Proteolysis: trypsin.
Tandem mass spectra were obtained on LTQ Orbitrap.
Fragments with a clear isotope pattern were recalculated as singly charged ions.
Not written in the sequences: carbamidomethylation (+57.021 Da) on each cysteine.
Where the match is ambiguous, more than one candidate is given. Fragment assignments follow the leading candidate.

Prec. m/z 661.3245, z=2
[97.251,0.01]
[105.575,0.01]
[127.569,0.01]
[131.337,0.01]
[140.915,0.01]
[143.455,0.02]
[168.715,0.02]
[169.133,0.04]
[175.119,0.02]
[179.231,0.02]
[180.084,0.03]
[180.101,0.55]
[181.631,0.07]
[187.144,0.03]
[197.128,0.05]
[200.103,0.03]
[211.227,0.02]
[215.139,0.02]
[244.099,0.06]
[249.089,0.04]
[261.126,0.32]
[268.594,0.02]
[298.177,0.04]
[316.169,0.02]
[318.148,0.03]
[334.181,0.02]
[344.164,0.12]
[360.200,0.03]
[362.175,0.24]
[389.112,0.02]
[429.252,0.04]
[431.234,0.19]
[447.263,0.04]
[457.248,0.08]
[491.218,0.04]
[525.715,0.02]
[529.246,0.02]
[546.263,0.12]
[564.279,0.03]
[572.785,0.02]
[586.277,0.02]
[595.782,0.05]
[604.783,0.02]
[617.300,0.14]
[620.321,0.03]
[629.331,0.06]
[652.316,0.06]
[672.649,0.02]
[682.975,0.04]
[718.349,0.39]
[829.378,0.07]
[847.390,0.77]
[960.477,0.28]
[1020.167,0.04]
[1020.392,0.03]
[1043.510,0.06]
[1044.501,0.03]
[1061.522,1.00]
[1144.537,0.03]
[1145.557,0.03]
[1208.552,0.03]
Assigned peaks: 1061.522 y(10)+, 847.390 y(8)+, 718.349 y(7)+, 261.126 b(2)+, 960.477 y(9)+, 362.175 b(3)+, 431.234 y(4)+, 617.300 y(6)+, 546.263 y(5)+, 344.164 b(3)-H2O+, 457.248 b(4)-H2O+, 829.378 y(8)-H2O+, 652.316 precursor-H2O++, 1043.510 y(10)-H2O+, 595.782 y(11)-H2O++, 197.128 b(2)-CH4SO+, 249.089 int(M(ox)T), 298.177 b(3)-CH4SO+, 491.218 int(M(ox)TIE), 360.200 y(3)+, 1044.501 y(10)-NH3+, 187.144 int(TI-CO), 1208.552 y(11)+, 175.119 y(1)+, 334.181 a(3)+, 572.785 y(11)-CH4SO++, 604.783 y(11)++, 215.139 int(TI)
Peptide call: IM(ox)TIETADAANR 99%
Modifications: oxidation on M2 | Chemical formula: C53H92N16O21S | Calculated mass: 1320.6344 Da | Precursor error: +0.1 ppm | Bonds covered: 10 of 11